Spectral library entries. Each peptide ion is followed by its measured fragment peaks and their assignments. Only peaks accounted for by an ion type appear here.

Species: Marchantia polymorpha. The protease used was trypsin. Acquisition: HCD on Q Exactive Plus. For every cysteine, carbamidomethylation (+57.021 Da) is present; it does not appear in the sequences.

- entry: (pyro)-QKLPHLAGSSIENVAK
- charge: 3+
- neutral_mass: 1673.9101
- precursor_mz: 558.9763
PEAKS
110.071(21%) <imm(H)>
129.102(100%) <y(1)-H2O>
130.086(25%) <y(1)-NH3>
147.112(53%) <y(1)>
200.139(31%) <y(2)-H2O>
201.123(32%) <y(2)-NH3>
218.149(37%) <y(2)>
240.134(40%) <b(2)>
294.167(50%) <b(5)++>
350.710(20%) <b(6)++>
353.218(32%) <b(3)>
431.260(21%) <y(4)>
587.327(63%) <b(5)>
613.329(21%) <y(12)++>
673.383(28%) <y(6)>
760.418(26%) <y(7)>
975.504(36%) <y(10)>
1002.529(23%) <b(10)>
1003.534(27%) <b(10) iso1>
END
Probability: 99%

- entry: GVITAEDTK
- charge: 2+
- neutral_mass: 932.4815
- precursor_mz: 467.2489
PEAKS
102.055(2%) <imm(E)>
129.102(100%) <a(2)>
130.086(6%) <y(1)-NH3>
145.097(3%) <int TA-CO>
147.113(14%) <y(1)>
157.097(33%) <b(2)>
173.092(6%) <int TA>
187.144(16%) <int IT-CO>
197.129(4%) <int IT-H2O>
201.087(3%) <int AE>
215.139(18%) <int IT>
217.082(2%) <int DT>
230.150(6%) <y(2)-H2O>
248.160(42%) <y(2)>
270.181(7%) <b(3)>
345.177(2%) <y(3)-H2O>
363.188(14%) <y(3)>
371.229(3%) <b(4)>
380.198(3%) <y(7)-H2O++>
389.202(5%) <y(7)++>
417.162(6%) <int TAED>
474.219(3%) <y(4)-H2O>
492.230(11%) <y(4)>
563.266(43%) <y(5)>
646.299(7%) <y(6)-H2O>
664.314(97%) <y(6)>
759.385(4%) <y(7)-H2O>
777.398(47%) <y(7)>
END
Probability: 99%

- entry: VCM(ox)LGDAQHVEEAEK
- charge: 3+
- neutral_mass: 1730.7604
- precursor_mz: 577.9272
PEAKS
102.055(12%) <imm(E)>
110.072(22%) <imm(H)>
129.102(37%) <y(1)-H2O>
130.086(27%) <y(1)-NH3>
133.043(18%) <imm(C(cam))>
147.113(55%) <y(1)>
173.056(10%) <int GD>
232.111(28%) <a(2)>
233.132(33%) <int M(ox)L-CO>
258.144(14%) <y(2)-H2O>
260.106(71%) <b(2)>
261.129(14%) <int M(ox)L>
276.155(12%) <y(2)>
308.073(33%) <int CM(ox)>
347.191(20%) <y(3)>
407.141(18%) <b(3)>
421.206(20%) <y(7)++>
520.753(27%) <y(9)++>
544.904(92%) <y(14)+++>
556.593(20%) <precursor-CH4SO+++>
605.278(35%) <y(5)>
606.777(100%) <y(11)++>
663.319(94%) <y(12)++>
704.346(34%) <y(6)>
704.837(46%) <y(13)-CH4SO++>
736.837(76%) <y(13)++>
784.851(24%) <y(14)-CH4SO++>
808.339(12%) <y(14)-NH3++>
816.849(33%) <y(14)++>
841.404(47%) <y(7)>
1040.495(17%) <y(9)>
1212.547(32%) <y(11)>
END
Probability: 99%

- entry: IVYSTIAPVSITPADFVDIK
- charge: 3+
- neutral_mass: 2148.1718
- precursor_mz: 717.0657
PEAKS
120.080(10%) <imm(F)>
129.102(6%) <y(1)-H2O>
136.075(20%) <imm(Y)>
141.102(9%) <int AP-CO>
147.113(13%) <y(1)>
169.096(9%) <int AP>
169.133(20%) <int PV-CO>
173.128(10%) <int SI-CO>
185.164(65%) <a(2)>
197.128(12%) <int PV>
201.123(10%) <int SI>
213.159(49%) <b(2)>
260.196(26%) <y(2)>
266.149(25%) <int PVS-H2O>
284.123(12%) <int PAD>
284.160(20%) <int PVS>
302.170(9%) <int STI>
334.138(9%) <int ADF>
355.196(8%) <int APVS>
373.208(7%) <int STIA>
375.223(10%) <y(3)>
431.190(10%) <int PADF>
452.741(33%) <y(8)++>
498.289(10%) <int PVSIT>
503.267(11%) <y(9)++>
530.260(10%) <int PADFV>
546.293(11%) <b(5)-H2O>
621.358(14%) <y(5)>
645.286(33%) <int PADFVD>
659.378(7%) <b(6)-H2O>
677.387(10%) <b(6)>
730.405(13%) <b(7)-H2O>
736.383(9%) <y(6)>
748.421(19%) <b(7)>
807.424(11%) <y(7)>
904.475(100%) <y(8)>
1005.523(30%) <y(9)>
1013.558(6%) <b(10)-H2O>
1118.600(6%) <y(10)>
1205.636(16%) <y(11)>
1401.757(9%) <y(13)>
END
Probability: 99%

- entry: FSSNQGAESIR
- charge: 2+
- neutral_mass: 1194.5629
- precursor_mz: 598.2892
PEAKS
101.071(6%) <imm(Q)>
102.055(4%) <imm(E)>
120.081(100%) <imm(F)>
175.119(25%) <y(1)>
184.072(4%) <int SN-H2O>
202.082(9%) <int SN>
207.112(43%) <a(2)>
217.097(14%) <b(2)-H2O>
235.107(23%) <b(2)>
243.108(6%) <int NQ>
288.202(6%) <y(2)>
289.114(4%) <int SSN>
304.128(13%) <b(3)-H2O>
312.129(5%) <int SNQ-H2O>
330.141(4%) <int SNQ>
371.694(5%) <y(7)-H2O++>
375.234(20%) <y(3)>
380.703(4%) <y(7)++>
418.171(5%) <b(4)-H2O>
436.182(4%) <b(4)>
472.725(5%) <y(9)-NH3++>
486.270(4%) <y(4)-H2O>
504.277(22%) <y(4)>
516.241(4%) <y(10)-NH3++>
547.215(4%) <b(5)-NH3>
564.238(4%) <b(5)>
575.311(18%) <y(5)>
632.335(96%) <y(6)>
743.370(13%) <y(7)-NH3>
760.394(30%) <y(7)>
857.406(5%) <y(8)-NH3>
874.433(25%) <y(8)>
944.445(10%) <y(9)-NH3>
961.469(50%) <y(9)>
1031.467(6%) <y(10)-NH3>
1048.498(23%) <y(10)>
END
Probability: 99%